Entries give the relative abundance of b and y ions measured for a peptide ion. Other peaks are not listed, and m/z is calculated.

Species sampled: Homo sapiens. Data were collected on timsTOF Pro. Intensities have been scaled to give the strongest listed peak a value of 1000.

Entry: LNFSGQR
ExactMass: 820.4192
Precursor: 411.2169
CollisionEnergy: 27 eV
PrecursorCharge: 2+
mzs: [228.134, 360.199, 447.231, 594.299, 708.342]
intensities: [784, 504, 1000, 624, 480]
annotation: ["b2", "y3", "y4", "y5", "y6"]

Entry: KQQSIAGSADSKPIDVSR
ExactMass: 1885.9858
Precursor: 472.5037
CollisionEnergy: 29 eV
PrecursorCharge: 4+
mzs: [262.151, 385.219, 407.743, 451.259, 472.251, 476.246, 508.772, 585.336, 587.807, 589.330, 616.318, 686.383, 814.478, 1087.574, 1201.617]
intensities: [206, 240, 446, 382, 257, 260, 372, 541, 284, 324, 145, 1000, 358, 230, 301]
annotation: ["y2", "b3", "y7 2+", "y8 2+", "b4", "y4", "y9 2+", "b5", "y11 2+", "y5", "y12 2+", "y6", "y7", "y10", "b12"]

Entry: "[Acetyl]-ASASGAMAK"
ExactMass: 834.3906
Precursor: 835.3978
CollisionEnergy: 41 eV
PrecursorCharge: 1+
mzs: [349.190, 359.156, 416.178, 420.228, 477.249, 487.215, 564.281, 618.255, 635.318, 722.350]
intensities: [744, 439, 1000, 250, 488, 573, 634, 372, 585, 281]
annotation: ["y3", "b4", "b5", "y4", "y5", "b6", "y6", "b7", "y7", "y8"]

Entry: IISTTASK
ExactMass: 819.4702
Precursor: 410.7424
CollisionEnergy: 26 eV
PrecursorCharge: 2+
mzs: [227.175, 234.145, 305.182, 406.230, 415.255, 507.277, 594.309, 707.393]
intensities: [202, 181, 269, 326, 263, 263, 1000, 405]
annotation: ["b2", "y2", "y3", "y4", "b4", "y5", "y6", "y7"]

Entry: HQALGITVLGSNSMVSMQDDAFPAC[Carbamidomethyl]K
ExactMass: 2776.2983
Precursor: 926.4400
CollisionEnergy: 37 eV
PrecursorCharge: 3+
mzs: [307.143, 475.233, 622.302, 639.844, 684.800, 693.339, 820.468, 923.393, 933.552, 1051.451, 1077.605, 1079.484, 1182.492, 1269.524, 1368.592]
intensities: [460, 947, 841, 1000, 699, 460, 938, 912, 628, 982, 672, 593, 717, 460, 496]
annotation: ["y2", "y4", "y5", "b13 2+", "y12 2+", "y6", "b8", "y8", "b9", "y9", "b11", "y20 2+", "y10", "y11", "y12"]

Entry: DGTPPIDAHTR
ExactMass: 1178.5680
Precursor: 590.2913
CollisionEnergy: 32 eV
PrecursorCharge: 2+
mzs: [413.226, 468.209, 484.263, 581.293, 599.290, 712.374, 809.426, 906.479, 1007.527]
intensities: [349, 577, 369, 665, 597, 1000, 624, 745, 389]
annotation: ["y3", "b5", "y4", "b6", "y5", "y6", "y7", "y8", "y9"]

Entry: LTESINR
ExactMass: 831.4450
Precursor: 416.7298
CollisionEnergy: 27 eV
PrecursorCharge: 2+
mzs: [402.246, 489.278, 618.321, 658.341, 719.368]
intensities: [505, 1000, 568, 895, 874]
annotation: ["y3", "y4", "y5", "b6", "y6"]

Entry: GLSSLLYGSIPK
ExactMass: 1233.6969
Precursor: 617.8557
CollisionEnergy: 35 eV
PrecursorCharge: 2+
mzs: [244.166, 258.145, 345.177, 357.250, 458.261, 501.303, 664.366, 777.451, 890.535, 977.567, 1064.599]
intensities: [642, 216, 374, 368, 1000, 368, 668, 816, 511, 647, 731]
annotation: ["y2", "b3", "b4", "y3", "b5", "y5", "y6", "y7", "y8", "y9", "y10"]

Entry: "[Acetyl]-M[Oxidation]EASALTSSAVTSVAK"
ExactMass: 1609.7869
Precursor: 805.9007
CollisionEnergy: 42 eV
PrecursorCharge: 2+
mzs: [319.096, 477.165, 505.298, 548.202, 604.366, 661.286, 675.404, 762.334, 762.436, 849.468, 950.515, 1063.599, 1134.636, 1221.668]
intensities: [1000, 563, 536, 827, 473, 382, 482, 500, 364, 791, 482, 245, 382, 646]
annotation: ["b2", "b4", "y5", "b5", "y6", "b6", "y7", "b7", "y8", "y9", "y10", "y11", "y12", "y13"]

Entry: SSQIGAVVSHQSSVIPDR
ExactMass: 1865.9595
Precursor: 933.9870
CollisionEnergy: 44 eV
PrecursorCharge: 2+
mzs: [387.199, 416.214, 473.235, 500.283, 599.351, 643.341, 686.383, 742.409, 773.415, 829.441, 966.500, 1038.533, 1094.559, 1125.565, 1224.633, 1394.739, 1451.760, 1480.775, 1564.844]
intensities: [824, 202, 1000, 739, 563, 630, 395, 605, 513, 782, 412, 471, 227, 529, 479, 294, 412, 563, 386]
annotation: ["y3", "b4", "b5", "y4", "y5", "b7", "y6", "b8", "y7", "b9", "b10", "y9", "b11", "y10", "y11", "y13", "y14", "b15", "y15"]

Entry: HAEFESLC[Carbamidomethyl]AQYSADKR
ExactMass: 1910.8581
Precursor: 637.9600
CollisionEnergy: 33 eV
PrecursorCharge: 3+
mzs: [209.103, 303.214, 338.146, 418.241, 469.738, 485.214, 489.278, 576.310, 587.253, 614.257, 701.289, 714.333, 739.373, 814.373, 852.388, 867.432, 887.907, 938.469, 974.404, 1045.441, 1098.500, 1173.499, 1211.584]
intensities: [645, 1000, 383, 207, 508, 285, 324, 258, 297, 773, 344, 262, 273, 672, 168, 297, 305, 199, 250, 422, 230, 531, 363]
annotation: ["b2", "y2", "b3", "y3", "y8 2+", "b4", "y4", "y5", "b10 2+", "b5", "b6", "y12 2+", "y6", "b7", "y14 2+", "y7", "y15 2+", "y8", "b8", "b9", "y9", "b10", "y10"]